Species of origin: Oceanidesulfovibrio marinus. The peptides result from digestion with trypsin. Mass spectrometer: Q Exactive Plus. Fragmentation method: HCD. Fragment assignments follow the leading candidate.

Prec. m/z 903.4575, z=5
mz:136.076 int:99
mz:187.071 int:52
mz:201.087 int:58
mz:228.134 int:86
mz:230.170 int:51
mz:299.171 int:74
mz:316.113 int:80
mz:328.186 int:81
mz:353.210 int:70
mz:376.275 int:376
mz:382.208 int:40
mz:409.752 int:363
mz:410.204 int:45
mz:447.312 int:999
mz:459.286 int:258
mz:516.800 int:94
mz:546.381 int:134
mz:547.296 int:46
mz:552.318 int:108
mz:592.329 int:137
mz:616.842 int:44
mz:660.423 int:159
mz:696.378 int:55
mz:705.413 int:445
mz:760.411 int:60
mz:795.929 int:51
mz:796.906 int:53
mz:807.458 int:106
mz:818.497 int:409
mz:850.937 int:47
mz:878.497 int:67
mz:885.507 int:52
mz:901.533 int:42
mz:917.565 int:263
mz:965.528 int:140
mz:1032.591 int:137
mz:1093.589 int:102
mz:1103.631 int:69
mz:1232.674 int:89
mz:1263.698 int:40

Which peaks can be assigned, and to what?
376.275 [y1]; 447.312 [y2]; 546.381 [y3]; 660.423 [y4]; 807.458 [y5]; 878.497 [y6]; 965.528 [y7]; 1093.589 [y8]; 547.296 [y8^2]; 1263.698 [y10]; 696.378 [y12^2]; 760.411 [y13^2]; 795.929 [y14^2]; 592.329 [b4]; 705.413 [b5]; 818.497 [b6]; 917.565 [b7]; 1032.591 [b8]; 1103.631 [b9]; 1232.674 [b10]; 901.533 [y7-64]; 187.071 [DA internal]; 201.087 [AE internal]; 228.134 [NL internal]; 299.171 [NLA internal]; 316.113 [DAE internal]; 328.186 [LVD internal]; 136.076 [immonium Y]; 230.170 [whole tag]

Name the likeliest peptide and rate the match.
- (tmt)-ASGFLLVDAESGDTEYVNNEQNLNLAQGAGIQSAM(ox)NVAK(tmt): near certain, 99%

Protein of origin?
Dinitrogenase iron-molybdenum cofactor biosynthesis protein (DQK91_17270, A0A6P1ZC03), residues 23 to 61.